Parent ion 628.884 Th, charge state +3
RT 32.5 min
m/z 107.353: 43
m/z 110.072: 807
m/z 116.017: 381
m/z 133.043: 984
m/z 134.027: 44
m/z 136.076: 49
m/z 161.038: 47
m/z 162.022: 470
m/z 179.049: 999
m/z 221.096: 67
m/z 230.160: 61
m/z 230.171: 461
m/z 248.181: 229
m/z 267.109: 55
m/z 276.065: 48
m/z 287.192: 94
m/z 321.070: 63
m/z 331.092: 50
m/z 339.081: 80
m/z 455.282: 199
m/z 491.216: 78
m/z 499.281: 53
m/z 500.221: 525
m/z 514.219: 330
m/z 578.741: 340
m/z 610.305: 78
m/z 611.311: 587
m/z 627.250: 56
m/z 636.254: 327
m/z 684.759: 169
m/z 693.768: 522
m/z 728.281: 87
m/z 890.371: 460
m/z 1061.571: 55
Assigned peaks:
ion	m/z
y(1) +C[+57.0215]	179.049
y(2) +C[+57.0215]	339.081
b(1) +[+229.1629]-G	287.192
b(3) +PA	455.282
b(6) +C[+57.0215]C[+57.0215]D	890.371
b(7) 2+ +H	514.219
b(8) 2+ +E	578.741
b(9) 2+ +D	636.254
b(10) 2+ +D	693.768
y(1)-H2O	161.038
y(2)-H2O	321.070
b(9)-H2O 2+	627.250
b(10)-H2O 2+	684.759
internal HE	267.109
internal C[+57.0215]D	276.065
H immonium	110.072
C(cam) immonium	133.043
tag ion	230.171
Plausible peptides:
#1 [+229.1629]-GPAC[+57.0215]C[+57.0215]DHEDDC[+57.0215]C[+57.0215]C[+57.0215] (prob. 0.99)
PTMs: a TMT 6/10/11-plex tag on the N-terminus, carbamidomethylation on C4, carbamidomethylation on C5, carbamidomethylation on C11, carbamidomethylation on C12 and carbamidomethylation on C13
Share of listed intensity explained: 68%
Backbone bonds with an ion: 9 of 12
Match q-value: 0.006
Source protein: KPRP N-terminal and LCE C-terminal like protein (Kplce, G5E8Z3)
Location: 268-280
Organism: Mus musculus
Neutral mass: 1883.630 Da
Order not fixed by the main ion series: P2-A3, C4-D6

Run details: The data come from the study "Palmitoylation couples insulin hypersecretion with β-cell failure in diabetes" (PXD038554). The sample originates from Mus musculus. Islet lysates blocked with MMTS, palmitoylated proteins captured on thiopropyl-sepharose with hydroxylamine cleavage (acyl-RAC), trypsin digested, TMT10plex labelled, nano-LC-MS/MS on Q Exactive HF. Sample conditions: material: pancreatic islets; extract: acyl-RAC palmitoylated protein enrichment. Digestion was done with trypsin. Data acquired on Q Exactive HF.